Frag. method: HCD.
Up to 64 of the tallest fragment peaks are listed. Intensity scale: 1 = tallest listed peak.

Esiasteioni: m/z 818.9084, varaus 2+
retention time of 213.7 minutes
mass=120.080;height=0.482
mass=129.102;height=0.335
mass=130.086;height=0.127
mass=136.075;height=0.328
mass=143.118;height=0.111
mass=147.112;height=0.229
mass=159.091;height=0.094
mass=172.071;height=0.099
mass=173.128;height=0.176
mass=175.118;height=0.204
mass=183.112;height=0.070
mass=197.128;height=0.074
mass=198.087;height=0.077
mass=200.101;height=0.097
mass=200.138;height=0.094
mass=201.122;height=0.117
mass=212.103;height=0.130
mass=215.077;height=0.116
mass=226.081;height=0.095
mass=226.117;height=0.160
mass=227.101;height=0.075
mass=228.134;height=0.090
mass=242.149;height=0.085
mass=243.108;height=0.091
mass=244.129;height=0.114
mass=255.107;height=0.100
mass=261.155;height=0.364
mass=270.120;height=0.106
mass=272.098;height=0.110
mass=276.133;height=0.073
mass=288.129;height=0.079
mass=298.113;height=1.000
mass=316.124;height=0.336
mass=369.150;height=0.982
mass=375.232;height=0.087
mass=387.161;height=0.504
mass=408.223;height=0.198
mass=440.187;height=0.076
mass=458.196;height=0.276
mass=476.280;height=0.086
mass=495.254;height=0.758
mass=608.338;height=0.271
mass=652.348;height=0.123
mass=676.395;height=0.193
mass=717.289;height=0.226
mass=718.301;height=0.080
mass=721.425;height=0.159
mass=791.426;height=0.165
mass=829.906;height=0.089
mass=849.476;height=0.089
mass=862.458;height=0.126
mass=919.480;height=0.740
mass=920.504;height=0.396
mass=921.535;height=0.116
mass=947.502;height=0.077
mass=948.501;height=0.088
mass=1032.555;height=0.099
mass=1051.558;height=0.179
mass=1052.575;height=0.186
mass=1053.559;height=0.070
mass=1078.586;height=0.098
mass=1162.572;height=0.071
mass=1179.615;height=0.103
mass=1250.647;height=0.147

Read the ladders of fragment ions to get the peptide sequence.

The uncharged mass of the precursor at m/z 818.9084 (2+) is 1635.802 Da.

Start at 19.018 (water plus a proton) and follow the y series from the C-terminus:
y1 147.112: +128.094 = K
y2 261.155: +114.043 = N
y3 408.223: +147.068 = F
y4 495.254: +87.031 = S
y5 608.338: +113.084 = L/I
y6 721.425: +113.087 = L/I
y7 849.476: +128.051 = Q
y9 1051.558: +202.082 = possibly A + M, or T + T (order not shown)
y10 1179.615: +128.057 = Q
y11 1250.647: +71.032 = A
Mass difference, last y ion to MH+: 386.16 = a gap that this step does not resolve

From a start of one proton (1.007), the b ions read from the N-terminal end:
b 215.077: +214.070 = a gap that this step does not resolve
b 316.124: +101.047 = T
b 387.161: +71.037 = A
b 458.196: +71.035 = A
b 717.289: +259.093 = possibly C(+57.02) + V, or M + Q (order not shown)

Between the cleavages of b 717.289 and y 1051.558, by the precursor mass: 131.03 = M
Between the cleavages of b 717.289 and y 849.476, by the precursor mass: 71.05 = A

That gives <gap 214.070>TAAQMAQLLSFNK; these steps do not settle the rest. Read L as L or I.

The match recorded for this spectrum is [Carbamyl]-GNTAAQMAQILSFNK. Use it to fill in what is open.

The gap of 214.070 is [Carbamyl]-GN, calculated 214.070.
Whole peptide: calculated 1635.804 Da, measured 1635.802.

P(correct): 0.99
Fragment assignments:
  120.080 Imm-F
  129.102 y1-18
  130.086 y1-17
  147.112 y1
  173.128 int(LS-28)
  183.112 int(LS-18)
  200.101 int(AQ)
  201.122 int(LS)
  215.077 b2
  242.149 int(QI)
  244.129 y2-17
  261.155 y2
  288.129 a3
  298.113 b3-18
  316.124 b3
  369.150 b4-18
  387.161 b4
  408.223 y3
  440.187 b5-18
  458.196 b5
  495.254 y4
  608.338 y5
  652.348 y12-18^2+
  717.289 b7
  721.425 y6
  849.476 y7
  1051.558 y9
  1179.615 y10
  1250.647 y11